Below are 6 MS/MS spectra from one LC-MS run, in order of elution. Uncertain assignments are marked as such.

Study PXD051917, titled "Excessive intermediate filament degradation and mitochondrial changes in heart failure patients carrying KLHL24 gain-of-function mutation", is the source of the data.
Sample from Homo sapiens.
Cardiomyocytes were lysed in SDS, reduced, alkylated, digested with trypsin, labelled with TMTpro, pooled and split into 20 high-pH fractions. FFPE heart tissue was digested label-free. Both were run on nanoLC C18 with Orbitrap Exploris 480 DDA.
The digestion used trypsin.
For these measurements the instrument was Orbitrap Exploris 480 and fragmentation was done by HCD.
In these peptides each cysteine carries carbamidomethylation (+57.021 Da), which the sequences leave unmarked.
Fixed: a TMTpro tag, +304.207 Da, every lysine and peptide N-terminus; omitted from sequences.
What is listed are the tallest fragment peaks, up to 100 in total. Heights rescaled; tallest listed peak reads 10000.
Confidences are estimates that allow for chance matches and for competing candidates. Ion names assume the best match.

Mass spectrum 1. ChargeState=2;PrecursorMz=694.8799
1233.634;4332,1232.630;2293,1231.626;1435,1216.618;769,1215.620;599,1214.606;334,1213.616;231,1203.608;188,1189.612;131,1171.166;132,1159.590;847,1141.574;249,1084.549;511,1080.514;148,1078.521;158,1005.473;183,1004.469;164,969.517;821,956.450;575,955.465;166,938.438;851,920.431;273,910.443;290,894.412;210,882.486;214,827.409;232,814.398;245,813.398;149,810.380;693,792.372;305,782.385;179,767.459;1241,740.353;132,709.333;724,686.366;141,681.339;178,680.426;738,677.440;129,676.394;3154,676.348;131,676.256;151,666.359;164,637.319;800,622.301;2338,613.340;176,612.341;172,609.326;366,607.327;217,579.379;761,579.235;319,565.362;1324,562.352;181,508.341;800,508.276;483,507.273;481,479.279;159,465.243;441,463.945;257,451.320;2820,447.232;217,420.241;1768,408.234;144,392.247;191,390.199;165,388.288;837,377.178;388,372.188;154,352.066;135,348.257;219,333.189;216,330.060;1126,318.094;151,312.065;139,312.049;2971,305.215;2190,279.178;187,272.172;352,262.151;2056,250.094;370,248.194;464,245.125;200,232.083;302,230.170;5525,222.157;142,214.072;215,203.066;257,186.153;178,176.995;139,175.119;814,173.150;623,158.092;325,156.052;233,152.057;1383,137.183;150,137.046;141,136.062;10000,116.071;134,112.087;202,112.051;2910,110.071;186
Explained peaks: 305.22 [intact tag], 392.25 [a1], 420.24 [b1], 451.32 [y1], 479.28 [a2], 507.27 [b2], 562.35 [y2-NH3], 579.38 [y2], 622.30 [b3], 680.43 [y3], 681.34 [a4], 686.37 [parent-NH3^2+], 709.33 [b4], 767.46 [y4], 782.39 [a5], 792.37 [b5-H2O], 810.38 [b5], 882.49 [y5], 910.44 [a6], 920.43 [b6-H2O], 938.44 [b6], 969.52 [y6]
Top candidate: DSDSTQK
Match confidence: 99%
Other contenders: none
Modified residues: only the fixed ones
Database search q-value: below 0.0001

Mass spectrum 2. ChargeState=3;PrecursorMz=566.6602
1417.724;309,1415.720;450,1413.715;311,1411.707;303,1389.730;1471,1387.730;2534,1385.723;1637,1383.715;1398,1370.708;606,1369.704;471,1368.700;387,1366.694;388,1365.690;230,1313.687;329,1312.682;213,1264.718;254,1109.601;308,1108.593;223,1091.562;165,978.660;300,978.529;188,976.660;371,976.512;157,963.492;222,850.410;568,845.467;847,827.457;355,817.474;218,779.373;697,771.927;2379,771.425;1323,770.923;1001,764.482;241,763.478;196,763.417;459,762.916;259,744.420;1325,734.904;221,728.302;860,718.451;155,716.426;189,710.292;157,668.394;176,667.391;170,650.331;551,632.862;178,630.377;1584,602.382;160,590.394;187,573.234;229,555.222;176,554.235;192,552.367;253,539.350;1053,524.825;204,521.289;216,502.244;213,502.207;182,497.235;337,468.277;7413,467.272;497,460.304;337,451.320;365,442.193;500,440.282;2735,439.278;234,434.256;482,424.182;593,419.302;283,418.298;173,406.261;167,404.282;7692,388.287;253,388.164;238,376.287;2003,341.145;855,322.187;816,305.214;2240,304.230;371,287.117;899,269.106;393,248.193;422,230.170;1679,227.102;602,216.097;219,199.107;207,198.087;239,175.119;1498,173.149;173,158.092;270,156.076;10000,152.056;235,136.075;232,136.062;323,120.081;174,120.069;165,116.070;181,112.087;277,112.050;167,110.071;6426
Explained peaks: 112.09 [immonium R-NH3], 158.09 [y1-NH3], 175.12 [y1], 305.21 [intact tag], 406.26 [a1], 434.26 [b1], 460.30 [y5^2+], 521.29 [b2], 524.83 [y6^2+], 590.39 [y2-NH3], 632.86 [y8^2+], 650.33 [b3], 718.45 [y3-NH3], 779.37 [b4], 850.41 [b5], 963.49 [b6], 1091.56 [b7], 1264.72 [y8]
Top candidate: ESEEALQKR
Match confidence: 90%
Other contenders: none
Modified residues: only the fixed ones
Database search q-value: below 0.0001

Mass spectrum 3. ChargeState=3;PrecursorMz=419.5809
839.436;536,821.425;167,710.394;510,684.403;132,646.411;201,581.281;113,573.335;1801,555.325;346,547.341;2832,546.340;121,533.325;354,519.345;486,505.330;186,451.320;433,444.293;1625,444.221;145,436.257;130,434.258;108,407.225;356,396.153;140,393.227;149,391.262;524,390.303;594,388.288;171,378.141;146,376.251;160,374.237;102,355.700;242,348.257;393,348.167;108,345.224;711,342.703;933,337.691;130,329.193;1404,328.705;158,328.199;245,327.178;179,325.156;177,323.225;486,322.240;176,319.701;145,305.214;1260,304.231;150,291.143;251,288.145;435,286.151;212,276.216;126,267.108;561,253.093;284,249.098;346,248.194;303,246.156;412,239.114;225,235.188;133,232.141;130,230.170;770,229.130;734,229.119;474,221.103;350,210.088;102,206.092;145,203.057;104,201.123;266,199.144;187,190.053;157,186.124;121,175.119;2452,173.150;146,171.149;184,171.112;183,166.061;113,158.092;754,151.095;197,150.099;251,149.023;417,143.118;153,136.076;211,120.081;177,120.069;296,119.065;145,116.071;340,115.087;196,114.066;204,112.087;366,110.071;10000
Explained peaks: 110.07 [immonium H], 112.09 [immonium R-NH3], 143.12 [int(VA-CO)], 158.09 [y1-NH3], 171.11 [int(VA)], 171.15 [int(VV-CO)], 175.12 [y1], 199.14 [int(VV)], 201.12 [int(EV-CO)], 229.12 [int(EV)], 229.13 [y2-NH3], 239.11 [int(EH-CO)], 246.16 [y2], 249.10 [int(EH-H2O)], 267.11 [int(EH)], 305.21 [intact tag], 328.20 [y3-NH3], 342.70 [b3^2+], 345.22 [y3], 355.70 [y6^2+], 378.14 [int(EHE-H2O)], 390.30 [a1], 396.15 [int(EHE)], 407.23 [b4^2+], 444.29 [y4], 519.35 [a2], 547.34 [b2], 555.33 [y5-H2O], 573.34 [y5], 684.40 [b3], 710.39 [y6], 821.43 [y7-H2O], 839.44 [y7]
Top candidate: LEHEVVAR
Match confidence: 99%
Other contenders: none
Modified residues: only the fixed ones
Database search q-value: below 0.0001

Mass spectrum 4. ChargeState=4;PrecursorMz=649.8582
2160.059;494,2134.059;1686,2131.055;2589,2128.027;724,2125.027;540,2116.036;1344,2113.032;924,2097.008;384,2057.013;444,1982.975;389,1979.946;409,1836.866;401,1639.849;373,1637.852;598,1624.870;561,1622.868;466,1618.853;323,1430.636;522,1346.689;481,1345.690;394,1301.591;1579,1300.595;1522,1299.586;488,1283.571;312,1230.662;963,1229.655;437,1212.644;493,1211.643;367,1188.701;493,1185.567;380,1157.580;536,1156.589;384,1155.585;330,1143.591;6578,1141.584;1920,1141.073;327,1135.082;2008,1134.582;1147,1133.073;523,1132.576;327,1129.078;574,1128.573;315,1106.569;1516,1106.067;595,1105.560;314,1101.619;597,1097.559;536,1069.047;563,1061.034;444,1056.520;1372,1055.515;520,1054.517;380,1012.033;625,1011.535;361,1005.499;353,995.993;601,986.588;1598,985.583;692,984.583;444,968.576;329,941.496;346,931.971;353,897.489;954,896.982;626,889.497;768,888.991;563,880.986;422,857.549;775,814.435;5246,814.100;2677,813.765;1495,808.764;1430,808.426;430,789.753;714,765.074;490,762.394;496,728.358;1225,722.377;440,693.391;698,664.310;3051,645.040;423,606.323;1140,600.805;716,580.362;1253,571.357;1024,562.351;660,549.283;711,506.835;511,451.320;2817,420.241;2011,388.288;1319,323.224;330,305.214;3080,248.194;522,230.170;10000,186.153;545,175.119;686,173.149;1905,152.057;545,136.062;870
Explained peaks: 305.21 [intact tag], 420.24 [b1], 451.32 [y1], 506.84 [y3^2+], 549.28 [b2], 562.35 [y2-H2O], 571.36 [y4^2+], 580.36 [y2], 606.32 [b5^2+], 645.04 [y8^3+], 664.31 [b3], 693.39 [y6^2+], 728.36 [b7^2+], 1211.64 [b5], 1212.64 [b5 M+1]
Top candidate: DEDKDEDEKEK
Match confidence: 99%
Other contenders: none
Modified residues: only the fixed ones
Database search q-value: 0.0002

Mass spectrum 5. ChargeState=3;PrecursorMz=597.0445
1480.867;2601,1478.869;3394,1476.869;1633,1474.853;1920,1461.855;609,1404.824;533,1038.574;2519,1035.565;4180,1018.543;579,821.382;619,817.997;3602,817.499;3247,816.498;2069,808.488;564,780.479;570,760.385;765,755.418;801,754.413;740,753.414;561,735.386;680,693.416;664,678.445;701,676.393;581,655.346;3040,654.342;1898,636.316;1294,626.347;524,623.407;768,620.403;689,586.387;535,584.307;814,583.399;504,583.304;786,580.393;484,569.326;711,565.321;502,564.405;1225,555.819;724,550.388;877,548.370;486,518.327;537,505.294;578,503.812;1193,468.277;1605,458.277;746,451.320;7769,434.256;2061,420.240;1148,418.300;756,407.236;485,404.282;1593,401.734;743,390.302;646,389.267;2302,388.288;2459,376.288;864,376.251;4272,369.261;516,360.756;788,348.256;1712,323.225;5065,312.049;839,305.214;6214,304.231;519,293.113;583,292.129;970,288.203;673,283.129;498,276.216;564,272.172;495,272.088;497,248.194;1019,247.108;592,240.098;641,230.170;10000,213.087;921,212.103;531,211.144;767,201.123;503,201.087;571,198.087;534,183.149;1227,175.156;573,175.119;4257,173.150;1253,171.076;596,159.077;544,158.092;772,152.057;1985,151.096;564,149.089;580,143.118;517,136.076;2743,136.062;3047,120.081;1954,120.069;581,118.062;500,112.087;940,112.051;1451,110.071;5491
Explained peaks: 305.21 [intact tag], 369.26 [b1^2+], 451.32 [y1], 623.41 [y3], 1035.57 [y7-NH3]
Top candidate: KIGVCTAK
Match confidence: 40%
Other contenders: LMRKYTVLR as its M+1 isotope, probability 10%; none of these, probability 50%

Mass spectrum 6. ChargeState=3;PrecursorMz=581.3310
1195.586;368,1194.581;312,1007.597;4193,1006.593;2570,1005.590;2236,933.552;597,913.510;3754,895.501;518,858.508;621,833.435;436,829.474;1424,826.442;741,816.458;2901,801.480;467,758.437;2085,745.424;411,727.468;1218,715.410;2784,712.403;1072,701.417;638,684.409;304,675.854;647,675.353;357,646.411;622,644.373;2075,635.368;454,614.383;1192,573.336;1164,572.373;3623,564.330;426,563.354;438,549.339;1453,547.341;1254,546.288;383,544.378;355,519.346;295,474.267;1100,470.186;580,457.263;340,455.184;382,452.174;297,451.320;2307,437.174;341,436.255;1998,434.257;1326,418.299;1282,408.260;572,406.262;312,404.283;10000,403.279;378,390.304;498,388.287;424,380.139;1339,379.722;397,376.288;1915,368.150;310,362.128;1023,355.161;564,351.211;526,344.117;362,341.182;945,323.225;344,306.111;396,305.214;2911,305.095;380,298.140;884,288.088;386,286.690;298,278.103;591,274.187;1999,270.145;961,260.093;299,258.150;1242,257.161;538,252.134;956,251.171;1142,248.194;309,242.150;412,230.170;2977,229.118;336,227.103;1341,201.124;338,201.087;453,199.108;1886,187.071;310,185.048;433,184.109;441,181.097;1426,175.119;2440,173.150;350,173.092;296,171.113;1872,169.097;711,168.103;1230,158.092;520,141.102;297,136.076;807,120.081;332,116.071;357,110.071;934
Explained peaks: 158.09 [y1-NH3], 175.12 [y1], 242.15 [int(AAV)], 252.13 [int(APT-H2O)], 257.16 [y2-NH3], 270.15 [int(APT)], 274.19 [y2], 298.14 [int(PAE)], 305.21 [intact tag], 341.18 [int(APTA)], 355.16 [int(PAEG)], 376.29 [a1], 404.28 [b1], 457.26 [y9^2+], 474.27 [y4], 544.38 [a3], 572.37 [b3], 573.34 [y5], 644.37 [y6], 701.42 [b4], 715.41 [y7], 758.44 [b5], 801.48 [a6], 816.46 [y8], 829.47 [b6], 895.50 [y9-H2O], 913.51 [y9]
Top candidate: VPAEGAPTAAVAEVR
Match confidence: 99%
Other contenders: none
Modified residues: only the fixed ones
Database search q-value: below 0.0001